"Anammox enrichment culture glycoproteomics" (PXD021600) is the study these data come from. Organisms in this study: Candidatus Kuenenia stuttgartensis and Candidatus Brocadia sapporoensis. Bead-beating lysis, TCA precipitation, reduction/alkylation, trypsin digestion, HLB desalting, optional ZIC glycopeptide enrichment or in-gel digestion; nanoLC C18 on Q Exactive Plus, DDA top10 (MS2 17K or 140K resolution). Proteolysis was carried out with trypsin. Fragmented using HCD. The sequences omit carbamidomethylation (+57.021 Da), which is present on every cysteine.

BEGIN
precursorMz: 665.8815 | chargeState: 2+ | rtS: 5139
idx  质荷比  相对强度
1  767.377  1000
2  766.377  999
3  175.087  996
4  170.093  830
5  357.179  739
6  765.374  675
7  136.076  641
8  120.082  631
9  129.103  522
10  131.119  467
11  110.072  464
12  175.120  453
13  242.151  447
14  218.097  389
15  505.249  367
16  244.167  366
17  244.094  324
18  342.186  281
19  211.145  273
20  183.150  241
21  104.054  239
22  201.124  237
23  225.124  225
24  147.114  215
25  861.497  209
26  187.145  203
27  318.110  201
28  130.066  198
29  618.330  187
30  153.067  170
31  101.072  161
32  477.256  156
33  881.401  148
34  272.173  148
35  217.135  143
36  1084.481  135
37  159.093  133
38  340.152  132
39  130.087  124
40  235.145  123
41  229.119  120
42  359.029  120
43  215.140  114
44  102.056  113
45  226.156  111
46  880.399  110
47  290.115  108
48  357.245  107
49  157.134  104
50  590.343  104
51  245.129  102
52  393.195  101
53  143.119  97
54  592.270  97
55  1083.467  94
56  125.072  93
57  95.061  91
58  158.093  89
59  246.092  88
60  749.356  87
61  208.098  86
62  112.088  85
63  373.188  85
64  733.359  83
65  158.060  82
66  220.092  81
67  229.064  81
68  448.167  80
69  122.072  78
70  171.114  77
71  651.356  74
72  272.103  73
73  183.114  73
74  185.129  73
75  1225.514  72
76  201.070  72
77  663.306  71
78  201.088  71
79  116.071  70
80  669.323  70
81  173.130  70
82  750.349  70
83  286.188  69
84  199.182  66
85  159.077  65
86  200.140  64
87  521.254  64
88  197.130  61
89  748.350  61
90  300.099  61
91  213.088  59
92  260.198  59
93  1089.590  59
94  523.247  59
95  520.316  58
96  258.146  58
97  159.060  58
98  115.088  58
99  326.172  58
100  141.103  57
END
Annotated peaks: 101.072 is immonium Q; 104.054 is immonium M; 129.103 is y1-H2O+; 130.087 is y1-NH3+; 136.076 is immonium Y; 147.114 is y1+; 225.124 is b2-NH3+; 226.156 is y2-H2O+; 242.151 is b2+; 244.167 is y2+; 340.152 is b3-NH3+; 357.179 is b3+; 520.316 is y4+; 651.356 is y5+; 861.497 is y7+
Match: LQDIPIMYLPK (very high, 99%)
Elemental formula: C63H103N13O16S; Calculated monoisotopic mass: 1329.7366 Da; Error: +8.9 ppm; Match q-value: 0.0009; Protein: Putative Na(+)-translocating NADH-quinone reductase subunit F (NqrF, Q1Q254); Position in protein: 336-346; Residues whose order the peaks leave open: L1-Q2, P5-I6, Y8-L9
Probable second peptide in the scan: NM(+15.99)WDPFQSMR (2+), giving 175.120 is y1+; 393.195 is y3+; 448.167 is b3+; 521.254 is y4+; 765.374 is y6+; 880.399 is y7+